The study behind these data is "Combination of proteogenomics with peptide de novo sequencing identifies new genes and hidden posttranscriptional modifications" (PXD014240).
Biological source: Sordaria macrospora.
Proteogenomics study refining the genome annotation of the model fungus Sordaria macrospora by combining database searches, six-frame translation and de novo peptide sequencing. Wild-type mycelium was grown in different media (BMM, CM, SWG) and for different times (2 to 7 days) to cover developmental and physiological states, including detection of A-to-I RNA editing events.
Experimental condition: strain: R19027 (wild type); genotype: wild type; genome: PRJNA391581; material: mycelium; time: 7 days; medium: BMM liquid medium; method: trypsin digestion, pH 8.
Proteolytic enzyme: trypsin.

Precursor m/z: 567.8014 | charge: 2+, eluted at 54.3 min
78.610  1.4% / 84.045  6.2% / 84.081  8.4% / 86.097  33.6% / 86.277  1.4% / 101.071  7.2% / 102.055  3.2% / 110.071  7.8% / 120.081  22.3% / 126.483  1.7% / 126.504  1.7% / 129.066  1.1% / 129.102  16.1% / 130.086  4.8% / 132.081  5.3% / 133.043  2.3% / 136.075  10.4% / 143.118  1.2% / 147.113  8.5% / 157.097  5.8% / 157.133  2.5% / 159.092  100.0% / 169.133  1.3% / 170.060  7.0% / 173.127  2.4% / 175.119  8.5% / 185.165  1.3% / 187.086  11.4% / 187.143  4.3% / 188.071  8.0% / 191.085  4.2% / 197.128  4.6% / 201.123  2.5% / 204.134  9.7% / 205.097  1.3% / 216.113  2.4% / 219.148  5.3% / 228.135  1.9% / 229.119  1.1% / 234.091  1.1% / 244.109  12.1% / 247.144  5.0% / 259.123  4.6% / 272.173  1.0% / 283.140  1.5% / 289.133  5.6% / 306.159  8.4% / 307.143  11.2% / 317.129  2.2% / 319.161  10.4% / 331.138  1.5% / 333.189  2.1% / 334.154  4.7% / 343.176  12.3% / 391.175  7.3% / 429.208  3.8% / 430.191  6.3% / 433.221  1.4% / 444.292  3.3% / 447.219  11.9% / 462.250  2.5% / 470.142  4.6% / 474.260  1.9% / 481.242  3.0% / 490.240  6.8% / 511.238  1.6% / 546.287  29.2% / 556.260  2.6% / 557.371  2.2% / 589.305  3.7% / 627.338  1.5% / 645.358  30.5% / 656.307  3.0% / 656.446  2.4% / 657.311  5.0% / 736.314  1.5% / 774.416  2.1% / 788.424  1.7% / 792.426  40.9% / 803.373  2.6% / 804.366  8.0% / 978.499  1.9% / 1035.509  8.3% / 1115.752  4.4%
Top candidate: VGWFVVQDGK [99%]
Mods: none | Chemical formula: C54H79N13O14 | Monoisotopic mass: 1133.5869 Da | Mass error: +1.1 ppm | Share of listed intensity explained: 67% | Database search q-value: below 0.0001 | Source protein: Heterokaryon incompatibility domain-containing protein (SMACR_09320, A0A8S8ZLB9) | Protein's organism: Sordaria macrospora | Neutral mass: 1133.588 Da | Residues the ladder does not order: none
Annotation: 159.092 is immonium W, 792.426 is y7+, 645.358 is y6+, 546.287 is y5+, 120.081 is immonium F, 129.102 is a2+, 343.176 is b3+, 244.109 is int. GW, 447.219 is y4+, 319.161 is y3+, 204.134 is y2+, 147.113 is y1+, 84.081 is immonium K-NH3, 306.159 is int. WF-CO, 1035.509 is y9+, 391.175 is int. GWF, 101.071 is immonium Q, 490.240 is b4+, 430.191 is y4-NH3+, 84.045 is immonium Q-NH3, 157.097 is b2+, 219.148 is int. FV-CO, 247.144 is int. FV, 130.086 is y1-NH3+, 334.154 is int. WF, 429.208 is y4-H2O+, 589.305 is b5+, 481.242 is y8-NH3++, 462.250 is a4+, 216.113 is int. GW-CO, 774.416 is y7-H2O+, 228.135 is int. VQ, 978.499 is y8+, 627.338 is y6-H2O+, 433.221 is int. WFV